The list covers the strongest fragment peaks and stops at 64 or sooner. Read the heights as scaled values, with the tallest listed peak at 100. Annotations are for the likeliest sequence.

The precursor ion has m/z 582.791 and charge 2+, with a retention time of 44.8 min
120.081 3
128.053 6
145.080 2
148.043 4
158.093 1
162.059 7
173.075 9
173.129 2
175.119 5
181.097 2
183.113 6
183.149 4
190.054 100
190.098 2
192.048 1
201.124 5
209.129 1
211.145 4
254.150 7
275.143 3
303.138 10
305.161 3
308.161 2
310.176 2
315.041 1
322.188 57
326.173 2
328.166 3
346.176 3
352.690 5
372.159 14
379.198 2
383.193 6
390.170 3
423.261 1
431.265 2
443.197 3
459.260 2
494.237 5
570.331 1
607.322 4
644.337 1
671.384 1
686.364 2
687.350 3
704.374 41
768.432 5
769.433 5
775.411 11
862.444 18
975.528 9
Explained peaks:
mz,ion
175.119,y1
322.188,y2
494.237,y4
607.322,y5
704.374,y6
352.690,y6++
775.411,y7
862.444,y8
975.528,y9
190.054,b1
303.138,b2
390.170,b3
158.093,y1-NH3
305.161,y2-NH3
686.364,y6-H2O
687.350,y6-NH3
326.173,b3-CH4SO
372.159,b3-H2O
443.197,b4-H2O
162.059,a1
275.143,a2
173.129,int(IS-CO)
183.113,int(IS-H2O)
183.149,int(PL-CO)
201.124,int(IS)
211.145,int(PL)
383.193,int(PLGD)
120.081,imm F
Putative IDs:
#1 (ac)-M(ox)ISAPLGDFR (confidence 99%)
Modifications: acetylation on the N-terminus and oxidation on M1
Formula: C51H81N13O16S
Monoisotopic mass: 1163.5645 Da
Matched intensity: 84%
Protein match: Cdc42 effector protein 4 (CDC42EP4, Q9H3Q1)
Observed mass: 1163.567 Da
Stretches of unproven order: G7-D8

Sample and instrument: The sample was prepared from Homo sapiens. The method of fragmentation was HCD.